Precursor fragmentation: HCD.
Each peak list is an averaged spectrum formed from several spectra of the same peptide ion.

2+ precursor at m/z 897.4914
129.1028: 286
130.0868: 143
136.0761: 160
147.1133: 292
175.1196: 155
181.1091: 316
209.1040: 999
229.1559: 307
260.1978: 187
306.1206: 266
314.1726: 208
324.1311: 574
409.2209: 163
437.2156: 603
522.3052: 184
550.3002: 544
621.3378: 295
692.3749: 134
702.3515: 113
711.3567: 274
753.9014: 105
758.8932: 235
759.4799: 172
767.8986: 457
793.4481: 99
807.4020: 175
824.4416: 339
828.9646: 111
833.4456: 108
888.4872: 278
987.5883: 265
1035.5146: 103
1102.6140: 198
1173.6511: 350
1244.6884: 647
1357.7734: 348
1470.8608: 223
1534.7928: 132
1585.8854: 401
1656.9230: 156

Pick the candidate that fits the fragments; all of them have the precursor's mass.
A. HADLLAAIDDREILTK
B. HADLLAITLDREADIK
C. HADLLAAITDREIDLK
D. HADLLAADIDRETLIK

Candidate D.

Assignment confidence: firm, 99%
Labelled peaks:
- y1-18, 129.1028
- y1-17, 130.0868
- y1, 147.1133
- a2, 181.1091
- b2, 209.1040
- y2, 260.1978
- b3-18, 306.1206
- b3, 324.1311
- a4, 409.2209
- b4, 437.2156
- a5, 522.3052
- b5, 550.3002
- b6, 621.3378
- b7, 692.3749
- b13-18^2, 702.3515
- b13^2, 711.3567
- b14-18^2, 758.8932
- y6, 759.4799
- b14^2, 767.8986
- y14^2, 793.4481
- b8, 807.4020
- b15^2, 824.4416
- y15^2, 828.9646
- prec-18^2, 888.4872
- y8, 987.5883
- b10, 1035.5146
- y9, 1102.6140
- y10, 1173.6511
- y11, 1244.6884
- y12, 1357.7734
- y13, 1470.8608
- b14, 1534.7928
- y14, 1585.8854
- y15, 1656.9230